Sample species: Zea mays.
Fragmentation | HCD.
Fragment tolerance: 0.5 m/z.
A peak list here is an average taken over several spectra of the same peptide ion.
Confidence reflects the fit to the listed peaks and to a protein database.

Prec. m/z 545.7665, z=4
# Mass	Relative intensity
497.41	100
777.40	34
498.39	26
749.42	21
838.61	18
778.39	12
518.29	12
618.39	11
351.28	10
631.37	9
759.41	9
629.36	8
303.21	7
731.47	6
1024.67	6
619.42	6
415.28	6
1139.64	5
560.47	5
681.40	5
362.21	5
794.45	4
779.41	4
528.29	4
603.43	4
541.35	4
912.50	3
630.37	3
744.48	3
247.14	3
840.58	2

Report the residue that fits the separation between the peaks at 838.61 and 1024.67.
gap=186.06; residue=tryptophan (W); residue mass=186.08

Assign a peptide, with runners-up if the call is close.
ERESGSMYTDWDILPPRK (0.99)

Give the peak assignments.
* 303.21 = y2
* 415.28 = b3
* 497.41 = y4
* 498.39 = y4 iso1
* 560.47 = y14(3+)
* 618.39 = a6
* 629.36 = b6-NH3
* 630.37 = b6-NH3 iso1
* 749.42 = a7
* 759.41 = b7-H2O
* 777.40 = b7
* 778.39 = b7 iso1
* 838.61 = y7
* 912.50 = a8
* 1024.67 = y8
* 1139.64 = y9